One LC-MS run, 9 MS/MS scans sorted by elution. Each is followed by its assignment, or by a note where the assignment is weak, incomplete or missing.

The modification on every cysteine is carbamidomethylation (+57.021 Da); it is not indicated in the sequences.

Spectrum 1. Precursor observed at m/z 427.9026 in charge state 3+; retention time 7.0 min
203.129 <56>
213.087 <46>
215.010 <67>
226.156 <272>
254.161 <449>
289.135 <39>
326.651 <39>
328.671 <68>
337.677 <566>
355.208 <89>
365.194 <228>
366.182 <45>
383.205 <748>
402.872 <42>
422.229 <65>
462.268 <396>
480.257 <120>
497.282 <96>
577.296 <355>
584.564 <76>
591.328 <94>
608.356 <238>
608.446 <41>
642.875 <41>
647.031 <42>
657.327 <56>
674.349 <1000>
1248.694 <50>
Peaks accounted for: 462.268 = y3 +K(+72.02)SR, 577.296 = y4 +D, 674.349 = y5 +P, 337.677 = y5++, 254.161 = b2 +RP, 383.205 = b3 +E, 480.257 = b4 +P, 608.356 = b5 +K, 657.327 = y5-NH3, 328.671 = y5-H2O++, 365.194 = b3-H2O, 366.182 = b3-NH3, 591.328 = b5-NH3, 355.208 = a3, 422.229 = parent-NH3+++, 213.087 = internal-PD, 226.156 = internal-PK
Proposed peptide: RPEPKPDK(+72.02)SR 0.90
Calculated mass: 1280.6837 Da
Share of listed intensity explained: 89%
Cleavages seen: 6 of 9
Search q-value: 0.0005
Order taken from the database: R1-P2, K8-R10

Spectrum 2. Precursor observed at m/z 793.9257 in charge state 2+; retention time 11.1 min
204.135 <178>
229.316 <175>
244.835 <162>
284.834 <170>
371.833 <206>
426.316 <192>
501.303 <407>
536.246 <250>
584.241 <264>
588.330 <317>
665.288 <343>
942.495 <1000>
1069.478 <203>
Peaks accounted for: 204.135 = y2 +GK, 501.303 = y4 +PK(+72.02), 588.330 = y5 +S, 942.495 = y8 +PQE
Proposed peptide: AIGSTSKPQESPK(+72.02)GK 0.40

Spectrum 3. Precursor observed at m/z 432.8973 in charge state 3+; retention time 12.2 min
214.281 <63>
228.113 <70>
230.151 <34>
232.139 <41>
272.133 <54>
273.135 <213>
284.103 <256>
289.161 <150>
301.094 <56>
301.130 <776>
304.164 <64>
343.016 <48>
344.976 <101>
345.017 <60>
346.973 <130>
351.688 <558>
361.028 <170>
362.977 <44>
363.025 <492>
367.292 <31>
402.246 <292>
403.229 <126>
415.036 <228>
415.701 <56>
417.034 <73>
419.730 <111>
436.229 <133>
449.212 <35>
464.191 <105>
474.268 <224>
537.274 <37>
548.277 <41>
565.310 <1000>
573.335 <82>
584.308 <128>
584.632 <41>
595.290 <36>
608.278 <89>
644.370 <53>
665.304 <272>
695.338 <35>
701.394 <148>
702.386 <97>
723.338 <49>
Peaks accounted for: 304.164 = y2 +ER, 403.229 = y3 +V, 474.268 = y4 +A, 573.335 = y5 +V, 644.370 = y6 +A, 701.394 = y7 +G, 419.730 = y8++ +H, 584.308 = y10++ +K(+72.02)E, 595.290 = b5, 723.338 = b7 +GA
Proposed peptide: GAK(+72.02)EHGAVAVER with an M+1 precursor 0.40

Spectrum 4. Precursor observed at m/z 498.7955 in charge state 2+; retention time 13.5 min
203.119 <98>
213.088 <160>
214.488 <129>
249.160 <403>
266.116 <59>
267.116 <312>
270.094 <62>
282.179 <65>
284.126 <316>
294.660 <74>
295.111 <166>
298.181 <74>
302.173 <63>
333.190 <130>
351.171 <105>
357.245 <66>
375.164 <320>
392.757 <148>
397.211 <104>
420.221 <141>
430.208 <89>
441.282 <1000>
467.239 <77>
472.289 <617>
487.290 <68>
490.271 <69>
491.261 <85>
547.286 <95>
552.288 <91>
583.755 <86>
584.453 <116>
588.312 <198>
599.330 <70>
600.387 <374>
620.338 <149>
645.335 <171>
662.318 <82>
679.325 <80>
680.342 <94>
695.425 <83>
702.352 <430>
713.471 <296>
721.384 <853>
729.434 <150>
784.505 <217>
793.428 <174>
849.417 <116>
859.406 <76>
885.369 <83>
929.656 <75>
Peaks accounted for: 472.289 = y3 +PK(+72.02)R, 600.387 = y4 +K, 713.471 = y5 +L, 357.245 = y5++, 784.505 = y6 +A, 392.757 = y6++, 441.282 = y7++ +P, 213.088 = b2 +DP, 284.126 = b3 +A, 397.211 = b4 +L, 266.116 = b3-H2O
Proposed peptide: DPALKPK(+72.02)R 0.90
Calculated mass: 995.5764 Da
Share of listed intensity explained: 37%
Cleavages seen: 5 of 7
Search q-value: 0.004
Order taken from the database: P6-R8

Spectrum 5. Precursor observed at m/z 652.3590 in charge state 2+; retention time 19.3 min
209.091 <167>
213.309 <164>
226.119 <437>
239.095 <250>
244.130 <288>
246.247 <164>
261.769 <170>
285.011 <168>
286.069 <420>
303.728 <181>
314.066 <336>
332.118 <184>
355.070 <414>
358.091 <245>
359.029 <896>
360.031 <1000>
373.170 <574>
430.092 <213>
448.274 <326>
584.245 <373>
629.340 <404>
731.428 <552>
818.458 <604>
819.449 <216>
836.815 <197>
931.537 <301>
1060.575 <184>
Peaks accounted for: 448.274 = y3 +TK(+72.02)K, 731.428 = y6 +PSV, 818.458 = y7 +S, 931.537 = y8 +I, 1060.575 = y9 +E, 244.130 = b2 +DK, 373.170 = b3 +E, 226.119 = b2-H2O
Proposed peptide: DKEISPSVTK(+72.02)K 0.85
Calculated mass: 1302.7031 Da
Share of listed intensity explained: 35%
Cleavages seen: 5 of 10
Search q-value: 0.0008
Order taken from the database: D1-K2, P6-V8, T9-K11

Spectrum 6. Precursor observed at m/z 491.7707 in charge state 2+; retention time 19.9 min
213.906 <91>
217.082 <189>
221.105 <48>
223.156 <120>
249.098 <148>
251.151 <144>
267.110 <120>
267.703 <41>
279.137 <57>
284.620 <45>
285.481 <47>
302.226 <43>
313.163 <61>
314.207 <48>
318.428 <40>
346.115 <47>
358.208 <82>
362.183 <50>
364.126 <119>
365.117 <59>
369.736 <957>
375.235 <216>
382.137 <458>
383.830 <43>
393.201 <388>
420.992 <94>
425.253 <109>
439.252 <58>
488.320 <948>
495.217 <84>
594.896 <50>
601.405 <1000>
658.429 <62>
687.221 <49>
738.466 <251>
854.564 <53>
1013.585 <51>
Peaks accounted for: 375.235 = y2 +K(+72.02)R, 488.320 = y3 +L, 601.405 = y4 +L, 738.466 = y5 +H, 369.736 = y5++, 382.137 = b3 +DEH, 495.217 = b4 +L, 358.208 = y2-NH3, 425.253 = y6-H2O++, 364.126 = b3-H2O, 217.082 = a2, 223.156 = internal-HL-CO, 249.098 = internal-EH-H2O, 251.151 = internal-HL, 267.110 = internal-EH, 314.207 = internal-LK(+72.02)
Proposed peptide: DEHLLK(+72.02)R 0.90
Calculated mass: 981.5243 Da
Share of listed intensity explained: 77%
Cleavages seen: 4 of 6
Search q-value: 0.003
Order taken from the database: D1-E2, K6-R7

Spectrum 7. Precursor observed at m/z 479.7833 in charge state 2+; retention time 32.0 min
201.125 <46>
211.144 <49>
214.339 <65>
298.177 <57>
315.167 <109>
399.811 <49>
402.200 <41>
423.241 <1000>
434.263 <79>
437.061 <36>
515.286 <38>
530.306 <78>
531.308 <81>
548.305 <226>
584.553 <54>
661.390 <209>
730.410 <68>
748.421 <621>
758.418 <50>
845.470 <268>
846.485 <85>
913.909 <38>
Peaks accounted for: 434.263 = y3 +K(+72.02)SK, 548.305 = y4 +N, 661.390 = y5 +I, 748.421 = y6 +S, 845.470 = y7 +P, 423.241 = y7++, 211.144 = b2 +LP, 298.177 = b3 +S, 730.410 = y6-H2O, 201.125 = internal-SI, 315.167 = internal-NK(+72.02), 402.200 = internal-NK(+72.02)S, 515.286 = internal-SINK(+72.02)
Proposed peptide: LPSINK(+72.02)SK 0.85
Calculated mass: 957.5495 Da
Share of listed intensity explained: 84%
Cleavages seen: 5 of 7
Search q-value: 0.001
Order taken from the database: K6-K8

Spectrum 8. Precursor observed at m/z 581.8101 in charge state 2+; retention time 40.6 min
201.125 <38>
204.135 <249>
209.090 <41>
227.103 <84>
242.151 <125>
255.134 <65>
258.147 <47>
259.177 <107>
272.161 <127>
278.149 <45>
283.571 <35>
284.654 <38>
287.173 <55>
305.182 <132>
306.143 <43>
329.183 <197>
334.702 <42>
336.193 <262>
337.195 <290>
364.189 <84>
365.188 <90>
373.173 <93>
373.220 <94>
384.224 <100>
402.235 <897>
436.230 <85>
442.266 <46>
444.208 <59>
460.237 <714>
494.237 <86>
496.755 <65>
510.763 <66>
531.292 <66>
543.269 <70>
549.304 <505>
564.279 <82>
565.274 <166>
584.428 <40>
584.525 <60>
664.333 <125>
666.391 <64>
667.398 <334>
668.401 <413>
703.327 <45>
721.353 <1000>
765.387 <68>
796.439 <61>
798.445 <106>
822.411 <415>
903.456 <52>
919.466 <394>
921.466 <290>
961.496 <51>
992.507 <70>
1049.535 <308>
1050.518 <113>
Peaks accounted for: 204.135 = y2 +GK, 305.182 = y3 +T, 402.235 = y4 +P, 549.304 = y5 +F, 664.333 = y6 +D, 721.353 = y7 +G, 921.466 = y8 +K(+72.02), 992.507 = y9 +A, 496.755 = y9++, 1049.535 = y10 +G, 242.151 = b3 +LGA, 442.266 = b4 +K(+72.02), 287.173 = y3-H2O, 384.224 = y4-H2O, 531.292 = y5-H2O, 903.456 = y8-H2O, 258.147 = internal-K(+72.02)G, 272.161 = internal-AK(+72.02), 329.183 = internal-GAK(+72.02), 373.173 = internal-K(+72.02)GD, 444.208 = internal-AK(+72.02)GD
Proposed peptide: LGAK(+72.02)GDFPTGK 0.90
Calculated mass: 1161.6030 Da
Share of listed intensity explained: 49%
Cleavages seen: 9 of 10
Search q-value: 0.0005
Order taken from the database: G10-K11

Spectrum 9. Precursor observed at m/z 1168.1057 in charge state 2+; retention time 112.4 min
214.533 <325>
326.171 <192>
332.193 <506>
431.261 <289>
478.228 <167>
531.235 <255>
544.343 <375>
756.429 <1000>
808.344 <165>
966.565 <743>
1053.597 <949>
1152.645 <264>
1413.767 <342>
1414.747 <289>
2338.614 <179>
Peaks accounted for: 332.193 = y3 +GQK, 431.261 = y4 +V, 544.343 = y5 +I, 756.429 = y7 +PD, 966.565 = y9 +PL, 1053.597 = y10 +S, 1152.645 = y11 +V, 1413.767 = y13 +NF, 531.235 = b4, 808.344 = b6 +NY, 326.171 = internal-LPD, 478.228 = internal-K(+72.02)NY
Proposed peptide: NTDK(+72.02)NYLNFVSPLPDIVGQK with an M+1 precursor 0.90
Calculated mass: 2333.1903 Da
Share of listed intensity explained: 87%
Cleavages seen: 10 of 19
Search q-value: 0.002
Order taken from the database: N1-K4, N5-Y6, N8-F9, P12-L13, P14-D15, G18-K20

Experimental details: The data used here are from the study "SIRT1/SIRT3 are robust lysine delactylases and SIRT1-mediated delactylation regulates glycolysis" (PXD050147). The biological material was derived from Homo sapiens. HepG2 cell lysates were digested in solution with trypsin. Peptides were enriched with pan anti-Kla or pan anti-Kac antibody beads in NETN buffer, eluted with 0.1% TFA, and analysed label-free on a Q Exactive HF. Recorded for this sample: strain: HepG2; material: cells; health: hepatoblastoma; genotype: wild type; extract: lysine lactylation peptide enrichment (pan anti-Kla). Proteins were subjected to digestion with trypsin. Instrument = Q Exactive HF; fragmentation = HCD.